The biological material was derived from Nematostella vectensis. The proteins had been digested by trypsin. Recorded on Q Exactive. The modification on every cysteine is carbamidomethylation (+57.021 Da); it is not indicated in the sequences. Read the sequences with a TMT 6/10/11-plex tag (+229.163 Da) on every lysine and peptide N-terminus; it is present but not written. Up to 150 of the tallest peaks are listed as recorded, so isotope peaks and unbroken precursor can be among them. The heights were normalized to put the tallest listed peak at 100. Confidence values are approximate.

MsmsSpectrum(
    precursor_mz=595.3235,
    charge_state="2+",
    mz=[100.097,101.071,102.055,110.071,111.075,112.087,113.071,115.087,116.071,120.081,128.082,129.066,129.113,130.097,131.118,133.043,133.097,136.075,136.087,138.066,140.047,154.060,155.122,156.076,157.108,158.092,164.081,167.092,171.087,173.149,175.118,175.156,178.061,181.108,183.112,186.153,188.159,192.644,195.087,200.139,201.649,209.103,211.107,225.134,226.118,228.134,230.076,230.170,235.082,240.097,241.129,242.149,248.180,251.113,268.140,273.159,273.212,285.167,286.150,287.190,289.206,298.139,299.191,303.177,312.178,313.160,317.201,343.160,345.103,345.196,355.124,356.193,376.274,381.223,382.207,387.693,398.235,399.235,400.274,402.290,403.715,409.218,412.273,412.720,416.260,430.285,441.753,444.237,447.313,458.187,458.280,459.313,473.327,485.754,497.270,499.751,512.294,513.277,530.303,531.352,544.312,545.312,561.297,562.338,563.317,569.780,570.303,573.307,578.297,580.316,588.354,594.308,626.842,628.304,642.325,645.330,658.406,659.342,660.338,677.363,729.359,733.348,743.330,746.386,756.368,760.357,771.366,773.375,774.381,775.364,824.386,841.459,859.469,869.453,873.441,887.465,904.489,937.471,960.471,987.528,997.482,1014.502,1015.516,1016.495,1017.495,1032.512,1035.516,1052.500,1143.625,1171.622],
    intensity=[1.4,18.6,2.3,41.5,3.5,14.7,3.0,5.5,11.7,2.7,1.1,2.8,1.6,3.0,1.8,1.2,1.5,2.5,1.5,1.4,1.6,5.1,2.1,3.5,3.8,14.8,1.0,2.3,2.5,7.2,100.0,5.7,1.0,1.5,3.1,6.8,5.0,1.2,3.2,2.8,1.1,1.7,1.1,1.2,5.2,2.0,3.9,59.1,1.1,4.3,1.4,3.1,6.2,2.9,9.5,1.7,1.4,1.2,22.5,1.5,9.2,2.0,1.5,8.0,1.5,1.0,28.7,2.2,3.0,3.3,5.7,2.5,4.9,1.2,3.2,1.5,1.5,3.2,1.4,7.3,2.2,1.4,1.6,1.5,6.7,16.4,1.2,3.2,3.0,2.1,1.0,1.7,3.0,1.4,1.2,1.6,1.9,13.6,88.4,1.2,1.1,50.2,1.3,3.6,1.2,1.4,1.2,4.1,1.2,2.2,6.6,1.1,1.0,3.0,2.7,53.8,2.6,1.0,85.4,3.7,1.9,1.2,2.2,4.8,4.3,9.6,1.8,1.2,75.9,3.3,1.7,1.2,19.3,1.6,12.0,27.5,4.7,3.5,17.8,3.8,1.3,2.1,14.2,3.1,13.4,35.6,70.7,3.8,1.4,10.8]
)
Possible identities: {"SIDDNLQR": "99%"}
Modifications: only the fixed ones | Elemental formula: C46[13C]4H85N14[15N]O18 | Calculated mass: 1188.6302 Da | Mass error: +1.9 ppm | Matched intensity: 64% | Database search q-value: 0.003 | From protein: Desmoglein-1 (DSG1, Q02413) | Cleavage: one end was not made by the enzyme
Annotated peaks: 175.118: y1, 530.303: y4, 660.338: b4, 774.381: b5, 230.170: cleaved tag, 645.330: y5, 545.312: b3, 317.201: b1, 887.465: b6, 286.150: y2-NH3, 859.469: a6, 101.071: Q immonium, 430.285: b2, 158.092: y1-NH3, 112.087: R-NH3 immonium, 1015.516: b7, 513.277: y4-NH3, 873.441: y7, 760.357: y6, 289.206: a1, 303.177: y2, 402.290: a2, 416.260: y3, 746.386: a5, 756.368: b5-H2O, 230.076: int(DN), 157.108: y1-H2O, 987.528: a7, 399.235: y3-NH3, 242.149: int(LQ), 345.103: int(DDN), 628.304: y5-NH3, 200.139: int(NL-CO), 642.325: b4-H2O, 356.193: int(NLQ), 343.160: int(DNL), 743.330: y6-NH3, 458.187: int(IDDN), 228.134: int(NL), 512.294: y4-H2O, 412.273: b2-H2O, 129.113: R immonium, 869.453: b6-H2O, 285.167: y2-H2O